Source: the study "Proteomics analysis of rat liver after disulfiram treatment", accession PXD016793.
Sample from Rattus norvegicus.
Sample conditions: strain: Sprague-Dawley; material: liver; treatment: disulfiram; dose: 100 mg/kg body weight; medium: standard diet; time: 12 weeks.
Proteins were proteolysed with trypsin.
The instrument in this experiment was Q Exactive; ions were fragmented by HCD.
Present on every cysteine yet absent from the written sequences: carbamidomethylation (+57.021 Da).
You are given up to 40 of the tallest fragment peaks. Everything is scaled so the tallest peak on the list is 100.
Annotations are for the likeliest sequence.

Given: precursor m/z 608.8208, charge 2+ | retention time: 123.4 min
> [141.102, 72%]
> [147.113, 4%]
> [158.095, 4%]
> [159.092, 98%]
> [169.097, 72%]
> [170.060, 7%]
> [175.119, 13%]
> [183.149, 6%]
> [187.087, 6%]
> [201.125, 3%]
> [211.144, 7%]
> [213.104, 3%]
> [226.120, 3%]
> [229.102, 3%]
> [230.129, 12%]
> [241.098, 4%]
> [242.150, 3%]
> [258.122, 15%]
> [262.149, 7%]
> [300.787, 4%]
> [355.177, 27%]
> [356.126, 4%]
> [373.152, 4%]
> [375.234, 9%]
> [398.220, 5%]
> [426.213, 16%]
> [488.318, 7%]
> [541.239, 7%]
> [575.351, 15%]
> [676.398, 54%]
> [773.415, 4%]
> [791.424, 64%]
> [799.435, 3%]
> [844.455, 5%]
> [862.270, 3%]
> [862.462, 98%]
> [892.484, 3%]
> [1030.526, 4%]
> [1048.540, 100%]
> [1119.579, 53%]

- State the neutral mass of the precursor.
  (m/z − 1.00728) × 2 = 1215.627 Da.

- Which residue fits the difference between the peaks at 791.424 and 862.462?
  The gap is 71.038, which matches alanine (A), residue mass 71.037.

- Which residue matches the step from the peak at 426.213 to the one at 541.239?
  Gap: 115.026 | Match: aspartate (D) | Residue mass: 115.027

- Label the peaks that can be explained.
  y1 +R 175.119
y2 +S 262.149
y3 +L 375.234
y4 +I 488.318
y5 +S 575.351
y6 +T 676.398
y7 +D 791.424
y8 +A 862.462
y9 +W 1048.540
y10 +A 1119.579
b2 +PA 169.097
b3 +W 355.177
b4 +A 426.213
b5 +D 541.239
y7-H2O 773.415
y8-H2O 844.455
y9-H2O 1030.526
a2 141.102
a4 398.220
internal SI 201.125
internal AW-CO 230.129
internal AW 258.122
internal WAD 373.152
imm. W 159.092

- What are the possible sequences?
  PAWADTSILSR
ID confidence: 0.99

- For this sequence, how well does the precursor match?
  m/z (calc) = 608.8197; error = +1.9 ppm.

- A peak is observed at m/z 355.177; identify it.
  At m/z 355.177 the ion is b3, which denotes the first 3 residues (PAW), charge 1+.

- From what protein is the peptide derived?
  Methylmalonate-semialdehyde/malonate-semialdehyde dehydrogenase [acylating], mitochondrial (Aldh6a1, Q02253), residues 91 to 101.